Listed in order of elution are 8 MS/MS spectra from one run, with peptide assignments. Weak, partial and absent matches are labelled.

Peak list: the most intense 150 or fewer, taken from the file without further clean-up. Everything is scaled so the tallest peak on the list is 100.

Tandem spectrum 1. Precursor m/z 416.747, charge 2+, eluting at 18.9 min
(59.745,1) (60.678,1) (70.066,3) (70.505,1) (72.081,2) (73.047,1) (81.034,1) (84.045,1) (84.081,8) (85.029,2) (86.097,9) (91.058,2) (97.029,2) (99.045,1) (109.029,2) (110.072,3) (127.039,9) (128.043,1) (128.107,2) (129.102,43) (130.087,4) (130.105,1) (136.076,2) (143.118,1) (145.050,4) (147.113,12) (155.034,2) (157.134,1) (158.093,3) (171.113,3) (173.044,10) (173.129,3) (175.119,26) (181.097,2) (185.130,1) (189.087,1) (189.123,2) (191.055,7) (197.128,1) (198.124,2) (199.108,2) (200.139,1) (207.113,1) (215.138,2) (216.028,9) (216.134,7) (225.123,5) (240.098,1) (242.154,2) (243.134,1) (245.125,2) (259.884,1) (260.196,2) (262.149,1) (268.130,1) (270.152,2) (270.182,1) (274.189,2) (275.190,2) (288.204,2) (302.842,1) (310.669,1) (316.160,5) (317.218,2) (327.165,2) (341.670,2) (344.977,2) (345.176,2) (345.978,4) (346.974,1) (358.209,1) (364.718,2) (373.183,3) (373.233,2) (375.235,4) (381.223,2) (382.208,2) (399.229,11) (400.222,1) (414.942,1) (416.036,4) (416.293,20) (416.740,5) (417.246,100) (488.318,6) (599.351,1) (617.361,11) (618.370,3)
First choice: SKEITVR
Confidence: 95%
Mods: none; Explained intensity: 23%; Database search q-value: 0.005
Fragment matches:
- imm V, 72.08
- imm E-H2O, 84.05
- imm K-NH3, 84.08
- imm L/I, 86.10
- y1-NH3, 158.09
- y1, 175.12
- b2-H2O, 198.12
- b2-NH3, 199.11
- b2, 216.13
- y2, 274.19
- b3-H2O, 327.17
- b3, 345.18
- y3-NH3, 358.21
- y6-NH3++, 364.72
- y6++, 373.23
- y3, 375.24
- y4, 488.32
- y5-H2O, 599.35
- y5, 617.36
- y5 iso1, 618.37

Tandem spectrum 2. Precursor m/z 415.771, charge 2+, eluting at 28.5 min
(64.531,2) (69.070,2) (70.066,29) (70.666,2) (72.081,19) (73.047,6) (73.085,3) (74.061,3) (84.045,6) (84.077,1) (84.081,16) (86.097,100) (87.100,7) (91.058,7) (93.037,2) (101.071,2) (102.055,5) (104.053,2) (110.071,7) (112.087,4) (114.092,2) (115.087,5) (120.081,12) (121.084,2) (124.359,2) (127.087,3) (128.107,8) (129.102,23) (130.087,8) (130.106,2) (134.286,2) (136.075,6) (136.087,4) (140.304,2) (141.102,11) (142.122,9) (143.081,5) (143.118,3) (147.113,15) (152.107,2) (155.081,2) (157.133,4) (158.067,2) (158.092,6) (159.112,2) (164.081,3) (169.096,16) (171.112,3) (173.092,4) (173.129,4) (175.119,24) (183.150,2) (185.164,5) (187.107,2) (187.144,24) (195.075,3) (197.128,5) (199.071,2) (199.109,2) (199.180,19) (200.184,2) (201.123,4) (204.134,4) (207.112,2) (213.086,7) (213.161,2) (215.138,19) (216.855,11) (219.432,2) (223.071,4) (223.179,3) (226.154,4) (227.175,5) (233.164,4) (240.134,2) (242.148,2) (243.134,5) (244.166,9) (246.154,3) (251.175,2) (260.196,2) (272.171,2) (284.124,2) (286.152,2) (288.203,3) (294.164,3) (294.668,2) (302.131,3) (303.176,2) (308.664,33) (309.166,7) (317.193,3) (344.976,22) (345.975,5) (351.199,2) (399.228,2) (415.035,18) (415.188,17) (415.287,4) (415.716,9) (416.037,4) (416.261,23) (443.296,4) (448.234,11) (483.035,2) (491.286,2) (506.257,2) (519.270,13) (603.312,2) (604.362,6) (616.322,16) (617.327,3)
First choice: unknown

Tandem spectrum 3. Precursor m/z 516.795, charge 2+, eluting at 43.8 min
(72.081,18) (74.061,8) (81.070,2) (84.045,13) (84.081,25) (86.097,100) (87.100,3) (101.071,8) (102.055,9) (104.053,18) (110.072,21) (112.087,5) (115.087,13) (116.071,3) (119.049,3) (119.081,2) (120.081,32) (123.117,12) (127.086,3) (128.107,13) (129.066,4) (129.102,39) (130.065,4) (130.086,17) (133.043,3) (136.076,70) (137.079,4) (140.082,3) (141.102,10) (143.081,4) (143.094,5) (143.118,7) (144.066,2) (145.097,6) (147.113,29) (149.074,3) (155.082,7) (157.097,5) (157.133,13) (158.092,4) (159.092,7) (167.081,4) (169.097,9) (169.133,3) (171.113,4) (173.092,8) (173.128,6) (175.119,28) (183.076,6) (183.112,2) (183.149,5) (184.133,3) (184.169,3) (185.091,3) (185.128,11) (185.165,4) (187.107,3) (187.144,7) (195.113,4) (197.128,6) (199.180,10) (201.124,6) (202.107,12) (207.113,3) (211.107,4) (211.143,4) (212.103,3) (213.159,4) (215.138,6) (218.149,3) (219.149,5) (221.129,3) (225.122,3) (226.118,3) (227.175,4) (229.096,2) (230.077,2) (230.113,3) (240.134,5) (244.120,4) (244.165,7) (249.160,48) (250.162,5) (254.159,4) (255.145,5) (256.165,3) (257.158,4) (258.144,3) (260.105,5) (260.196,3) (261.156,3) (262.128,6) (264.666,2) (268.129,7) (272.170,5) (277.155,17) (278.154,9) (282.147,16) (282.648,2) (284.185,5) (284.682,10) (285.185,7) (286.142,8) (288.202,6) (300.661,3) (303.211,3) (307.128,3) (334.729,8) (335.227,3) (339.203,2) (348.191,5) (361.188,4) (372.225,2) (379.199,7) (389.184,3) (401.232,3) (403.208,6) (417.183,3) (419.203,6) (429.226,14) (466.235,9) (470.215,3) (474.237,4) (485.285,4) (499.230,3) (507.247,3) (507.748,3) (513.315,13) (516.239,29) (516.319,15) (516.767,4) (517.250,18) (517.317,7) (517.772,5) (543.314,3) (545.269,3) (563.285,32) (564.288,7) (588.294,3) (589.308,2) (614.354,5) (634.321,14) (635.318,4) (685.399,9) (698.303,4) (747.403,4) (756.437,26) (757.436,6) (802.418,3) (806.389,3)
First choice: YLAATPLQR
Confidence: 65%
Fragment matches:
- imm T, 74.06
- imm Q-NH3, 84.05
- imm L/I, 86.10
- imm L/I iso1, 87.10
- imm Q, 101.07
- imm R-NH3, 112.09
- imm Y, 136.08
- imm Y iso1, 137.08
- y1-NH3, 158.09
- y1, 175.12
- a2, 249.16
- a2 iso1, 250.16
- int(LAA), 256.17
- y4++, 257.16
- b2, 277.16
- int(PLQ), 339.20
- b3, 348.19
- y4, 513.32
- y5, 614.35
- y6, 685.40
- y7, 756.44
- y7 iso1, 757.44

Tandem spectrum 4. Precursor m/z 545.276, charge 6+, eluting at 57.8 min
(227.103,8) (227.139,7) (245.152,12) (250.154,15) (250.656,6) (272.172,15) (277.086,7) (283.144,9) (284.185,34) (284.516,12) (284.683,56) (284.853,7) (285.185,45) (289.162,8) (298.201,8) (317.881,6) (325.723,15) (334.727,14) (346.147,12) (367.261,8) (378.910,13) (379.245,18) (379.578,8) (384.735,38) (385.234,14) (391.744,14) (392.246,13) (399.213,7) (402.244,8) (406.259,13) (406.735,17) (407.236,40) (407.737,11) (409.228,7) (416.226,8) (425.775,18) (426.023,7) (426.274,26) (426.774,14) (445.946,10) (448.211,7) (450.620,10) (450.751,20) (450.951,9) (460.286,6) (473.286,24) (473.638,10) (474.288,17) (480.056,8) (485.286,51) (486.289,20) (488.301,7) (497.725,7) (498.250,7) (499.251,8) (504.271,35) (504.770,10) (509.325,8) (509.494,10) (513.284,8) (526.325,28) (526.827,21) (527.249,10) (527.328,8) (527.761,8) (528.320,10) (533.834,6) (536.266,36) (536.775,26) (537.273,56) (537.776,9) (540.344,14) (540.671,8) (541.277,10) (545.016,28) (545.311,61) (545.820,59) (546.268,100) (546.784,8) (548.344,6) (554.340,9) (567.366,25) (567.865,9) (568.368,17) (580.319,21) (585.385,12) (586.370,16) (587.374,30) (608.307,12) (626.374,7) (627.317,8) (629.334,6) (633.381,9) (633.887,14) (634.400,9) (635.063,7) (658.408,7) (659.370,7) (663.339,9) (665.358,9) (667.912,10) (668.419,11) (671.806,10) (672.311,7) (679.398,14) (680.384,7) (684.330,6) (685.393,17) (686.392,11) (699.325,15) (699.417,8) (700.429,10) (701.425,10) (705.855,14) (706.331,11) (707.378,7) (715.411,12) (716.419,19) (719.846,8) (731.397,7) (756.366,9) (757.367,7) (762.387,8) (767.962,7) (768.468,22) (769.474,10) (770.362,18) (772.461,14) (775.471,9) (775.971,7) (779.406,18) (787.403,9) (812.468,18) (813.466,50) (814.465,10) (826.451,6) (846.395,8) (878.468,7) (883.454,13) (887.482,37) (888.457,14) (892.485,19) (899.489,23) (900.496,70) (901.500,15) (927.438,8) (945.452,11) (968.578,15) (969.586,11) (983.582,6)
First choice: no reliable match

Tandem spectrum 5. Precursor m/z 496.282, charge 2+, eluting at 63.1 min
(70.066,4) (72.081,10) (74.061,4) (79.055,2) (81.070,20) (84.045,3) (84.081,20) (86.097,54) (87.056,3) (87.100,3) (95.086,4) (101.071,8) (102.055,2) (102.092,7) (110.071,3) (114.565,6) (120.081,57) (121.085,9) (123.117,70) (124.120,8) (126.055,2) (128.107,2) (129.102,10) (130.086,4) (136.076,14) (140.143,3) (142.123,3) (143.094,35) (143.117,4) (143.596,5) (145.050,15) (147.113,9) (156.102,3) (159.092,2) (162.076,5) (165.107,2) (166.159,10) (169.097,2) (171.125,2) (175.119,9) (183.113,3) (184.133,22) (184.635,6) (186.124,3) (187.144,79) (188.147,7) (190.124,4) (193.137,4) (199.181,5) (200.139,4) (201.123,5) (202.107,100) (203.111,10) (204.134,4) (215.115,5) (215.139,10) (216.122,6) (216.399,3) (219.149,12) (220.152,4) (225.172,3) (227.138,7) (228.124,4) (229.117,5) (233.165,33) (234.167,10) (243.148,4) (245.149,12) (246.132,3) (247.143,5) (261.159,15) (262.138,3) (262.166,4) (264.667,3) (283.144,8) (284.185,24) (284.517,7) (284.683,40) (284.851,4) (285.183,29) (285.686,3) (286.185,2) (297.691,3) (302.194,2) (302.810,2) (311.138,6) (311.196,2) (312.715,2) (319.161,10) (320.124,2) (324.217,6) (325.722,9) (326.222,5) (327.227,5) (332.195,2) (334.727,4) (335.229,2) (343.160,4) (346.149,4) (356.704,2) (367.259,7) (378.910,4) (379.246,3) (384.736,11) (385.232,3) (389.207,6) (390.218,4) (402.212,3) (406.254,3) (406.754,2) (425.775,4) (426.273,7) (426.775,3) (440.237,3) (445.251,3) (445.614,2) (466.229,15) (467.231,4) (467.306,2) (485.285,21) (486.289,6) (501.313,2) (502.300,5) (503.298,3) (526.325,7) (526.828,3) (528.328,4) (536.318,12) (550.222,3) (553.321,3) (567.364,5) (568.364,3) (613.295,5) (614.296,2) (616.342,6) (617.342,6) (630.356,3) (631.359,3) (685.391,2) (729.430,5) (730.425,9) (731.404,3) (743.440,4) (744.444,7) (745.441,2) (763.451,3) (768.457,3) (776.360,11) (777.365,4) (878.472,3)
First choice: LDNIFLTR
Confidence: 30%
Fragment matches:
- imm T, 74.06
- imm L/I, 86.10
- imm N, 87.06
- imm L/I iso1, 87.10
- imm F, 120.08
- imm F iso1, 121.09
- y1, 175.12
- a2, 201.12
- b2, 229.12
- b3, 343.16
- y4, 536.32
- y6, 763.45
- y7, 878.47
Looks chimeric with: TIYFFGDK (2+, m/z 495.75): y1 147.11, b2 215.14, y2 262.14, y3 319.16, y4 466.23, y5 613.30, y6 776.36

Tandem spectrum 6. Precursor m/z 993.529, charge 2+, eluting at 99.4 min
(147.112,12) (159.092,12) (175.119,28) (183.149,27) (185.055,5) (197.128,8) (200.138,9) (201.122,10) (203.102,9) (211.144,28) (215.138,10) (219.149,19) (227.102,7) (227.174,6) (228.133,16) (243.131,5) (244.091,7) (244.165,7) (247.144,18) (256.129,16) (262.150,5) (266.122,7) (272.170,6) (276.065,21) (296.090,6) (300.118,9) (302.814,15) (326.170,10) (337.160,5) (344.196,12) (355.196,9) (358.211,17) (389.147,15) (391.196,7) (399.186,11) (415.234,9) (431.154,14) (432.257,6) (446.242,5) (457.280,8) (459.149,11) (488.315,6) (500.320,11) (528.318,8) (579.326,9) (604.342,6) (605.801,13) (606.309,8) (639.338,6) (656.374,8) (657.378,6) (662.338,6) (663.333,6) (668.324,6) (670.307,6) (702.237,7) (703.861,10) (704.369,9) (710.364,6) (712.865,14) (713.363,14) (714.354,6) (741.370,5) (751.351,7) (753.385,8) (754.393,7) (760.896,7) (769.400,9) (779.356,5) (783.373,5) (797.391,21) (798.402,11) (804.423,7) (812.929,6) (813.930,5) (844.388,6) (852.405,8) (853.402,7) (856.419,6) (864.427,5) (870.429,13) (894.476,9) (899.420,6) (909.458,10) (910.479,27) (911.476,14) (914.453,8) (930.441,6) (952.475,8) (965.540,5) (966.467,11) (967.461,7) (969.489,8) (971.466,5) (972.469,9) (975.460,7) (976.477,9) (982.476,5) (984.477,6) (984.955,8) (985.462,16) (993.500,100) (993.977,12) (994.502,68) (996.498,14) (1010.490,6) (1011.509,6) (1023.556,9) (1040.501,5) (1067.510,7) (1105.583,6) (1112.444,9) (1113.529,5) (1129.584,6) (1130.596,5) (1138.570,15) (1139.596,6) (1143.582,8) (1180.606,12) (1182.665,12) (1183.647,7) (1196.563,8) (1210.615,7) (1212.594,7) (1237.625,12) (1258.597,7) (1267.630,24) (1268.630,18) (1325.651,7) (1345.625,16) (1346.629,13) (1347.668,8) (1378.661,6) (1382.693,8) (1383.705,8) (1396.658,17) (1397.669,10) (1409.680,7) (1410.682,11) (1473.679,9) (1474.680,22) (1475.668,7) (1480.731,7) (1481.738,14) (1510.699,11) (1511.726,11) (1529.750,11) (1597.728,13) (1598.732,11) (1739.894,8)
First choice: VFPLFGLQVAC[Carbamidomethyl]SHITLSP
Confidence: 85%
Mods: carbamidomethylation on C11; Explained intensity: 10%; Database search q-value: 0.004
Fragment matches:
- y2, 203.10
- a2, 219.15
- b2, 247.14
- b3, 344.20
- b4, 457.28
- b5, 604.34
- y12++, 663.33
- y15-H2O++, 812.93
- y8, 914.45
- y9, 985.46
- y11, 1212.59
- y12, 1325.65
- y13, 1382.69
- y13 iso1, 1383.71
- y14-H2O, 1511.73
- y14, 1529.75
- y16, 1739.89
Looks chimeric with: C[Carbamidomethyl]DLSNEEDILSMFSAVR (2+, m/z 993.45): y1 175.12, b3 389.15, y6 710.36, y7 797.39, y8 910.48, y9 1023.56, y11 1267.63, y12 1396.66, y13 1510.70, y14 1597.73

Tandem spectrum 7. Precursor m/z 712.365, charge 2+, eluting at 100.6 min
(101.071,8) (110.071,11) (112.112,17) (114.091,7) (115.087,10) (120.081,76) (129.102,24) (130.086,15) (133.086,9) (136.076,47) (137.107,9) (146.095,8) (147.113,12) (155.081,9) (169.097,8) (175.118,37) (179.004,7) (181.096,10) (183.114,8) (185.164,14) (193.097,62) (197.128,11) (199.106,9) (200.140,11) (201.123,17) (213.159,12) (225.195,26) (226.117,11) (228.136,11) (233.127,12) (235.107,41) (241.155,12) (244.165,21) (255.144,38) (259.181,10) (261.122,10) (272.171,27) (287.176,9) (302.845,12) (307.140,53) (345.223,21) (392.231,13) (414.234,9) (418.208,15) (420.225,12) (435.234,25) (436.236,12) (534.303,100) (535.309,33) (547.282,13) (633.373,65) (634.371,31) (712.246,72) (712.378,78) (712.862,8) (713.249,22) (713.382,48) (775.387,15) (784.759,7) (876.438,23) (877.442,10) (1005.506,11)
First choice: unidentified

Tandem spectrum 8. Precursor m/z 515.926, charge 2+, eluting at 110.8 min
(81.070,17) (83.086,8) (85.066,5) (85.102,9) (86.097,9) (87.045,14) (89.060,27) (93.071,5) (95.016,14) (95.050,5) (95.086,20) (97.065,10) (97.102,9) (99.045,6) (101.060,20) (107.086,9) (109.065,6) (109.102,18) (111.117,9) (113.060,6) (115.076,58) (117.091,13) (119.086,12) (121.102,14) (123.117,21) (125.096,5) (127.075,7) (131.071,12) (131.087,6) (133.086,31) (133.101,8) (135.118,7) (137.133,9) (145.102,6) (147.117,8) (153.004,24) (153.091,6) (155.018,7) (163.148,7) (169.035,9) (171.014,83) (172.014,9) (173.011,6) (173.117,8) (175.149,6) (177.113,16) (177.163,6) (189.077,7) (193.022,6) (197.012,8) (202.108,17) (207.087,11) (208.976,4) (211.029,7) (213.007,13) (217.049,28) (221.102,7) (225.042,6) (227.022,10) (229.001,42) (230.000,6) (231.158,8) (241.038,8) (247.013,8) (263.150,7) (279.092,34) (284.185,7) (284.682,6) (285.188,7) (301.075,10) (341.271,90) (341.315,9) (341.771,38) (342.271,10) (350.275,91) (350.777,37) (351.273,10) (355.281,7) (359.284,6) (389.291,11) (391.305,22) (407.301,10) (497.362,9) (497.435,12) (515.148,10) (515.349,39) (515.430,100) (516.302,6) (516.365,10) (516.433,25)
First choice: no confident match

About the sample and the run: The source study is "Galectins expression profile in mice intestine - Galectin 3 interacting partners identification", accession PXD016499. The origin of the sample is Mus musculus. Sample conditions: strain: C57BL/6; material: jejunum enterocytes. Digested with trypsin. Fragment ions were generated by HCD.